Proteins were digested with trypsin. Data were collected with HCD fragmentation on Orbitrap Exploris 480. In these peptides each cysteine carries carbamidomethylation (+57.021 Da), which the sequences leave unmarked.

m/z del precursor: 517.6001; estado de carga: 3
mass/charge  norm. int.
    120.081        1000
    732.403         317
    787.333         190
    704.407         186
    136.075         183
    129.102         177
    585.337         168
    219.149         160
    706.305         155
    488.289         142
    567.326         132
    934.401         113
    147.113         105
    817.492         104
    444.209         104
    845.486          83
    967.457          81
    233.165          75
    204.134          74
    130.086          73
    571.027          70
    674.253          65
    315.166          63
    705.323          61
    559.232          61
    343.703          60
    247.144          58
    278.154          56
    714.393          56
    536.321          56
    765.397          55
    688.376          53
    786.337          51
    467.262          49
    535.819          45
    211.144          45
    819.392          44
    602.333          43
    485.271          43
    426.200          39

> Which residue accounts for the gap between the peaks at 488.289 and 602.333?
The residue matching the gap of 114.044 is asparagine (N), residue mass 114.043.

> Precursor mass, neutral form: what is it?
With 1.00728 as the proton mass, (m/z − 1.00728) × 3 = 1549.778 Da.

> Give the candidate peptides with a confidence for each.
QALATVSDYNPLMK, near certain

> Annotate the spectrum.
* 129.102 = y1-H2O
* 130.086 = y1-NH3
* 136.075 = imm. Y
* 147.113 = y1
* 278.154 = y2
* 467.262 = b5-H2O
* 485.271 = b5
* 488.289 = y4
* 602.333 = y5
* 765.397 = y6
* 967.457 = y8

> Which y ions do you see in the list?
y1, y2, y4, y5, y6 and y8.

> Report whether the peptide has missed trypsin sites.
Zero missed sites.

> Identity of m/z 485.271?
That's b5 at m/z 485.271, in other words the first 5 residues (QALAT), charge 1+.

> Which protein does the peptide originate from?
Dynein heavy chain, cytoplasmic (LOC113503403, A0A7E5WLB6), residues 323 to 336.